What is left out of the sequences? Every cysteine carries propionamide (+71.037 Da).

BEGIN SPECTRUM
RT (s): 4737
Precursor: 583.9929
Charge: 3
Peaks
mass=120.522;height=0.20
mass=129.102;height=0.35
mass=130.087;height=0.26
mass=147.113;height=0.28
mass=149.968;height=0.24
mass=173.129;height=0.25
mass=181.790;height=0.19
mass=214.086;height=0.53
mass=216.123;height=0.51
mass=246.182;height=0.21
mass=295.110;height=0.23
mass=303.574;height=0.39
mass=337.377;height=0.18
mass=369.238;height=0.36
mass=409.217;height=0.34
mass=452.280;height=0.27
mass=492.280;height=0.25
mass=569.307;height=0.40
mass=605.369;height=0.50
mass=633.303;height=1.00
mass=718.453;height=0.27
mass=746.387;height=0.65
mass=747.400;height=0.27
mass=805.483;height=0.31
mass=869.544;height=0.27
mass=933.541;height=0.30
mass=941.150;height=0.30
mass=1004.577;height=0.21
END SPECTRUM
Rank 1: FM(+15.99)PAGLIAGASLLM(+15.99)VVK [99%]
Mods: oxidation on M2 and oxidation on M14 | Formula: C80H136N18O21S2 | Mass error: -0.0 ppm | Intensity explained: 60% | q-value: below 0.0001 | Residues whose order the peaks leave open: F1-M2, P3-L6, G9-A10
Assignments: 129.102 (y1-H2O) | 130.087 (y1-NH3) | 147.113 (y1) | 173.129 (y3++) | 246.182 (y2) | 295.110 (b2) | 492.280 (y4) | 569.307 (b6-CH4SO) | 605.369 (y5) | 633.303 (b6) | 718.453 (y6) | 746.387 (b7) | 805.483 (y7) | 869.544 (y9-CH4SO) | 933.541 (y9) | 1004.577 (y10)

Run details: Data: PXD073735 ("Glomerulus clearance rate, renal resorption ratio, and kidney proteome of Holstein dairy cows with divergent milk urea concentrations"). The sample material stems from Bos taurus. Recorded for this sample: strain: German Holstein; material: kidney cortex and medulla; medium: total mixed ration, 15% crude protein. Digestion enzyme: trypsin. Data were collected on Q Exactive HF.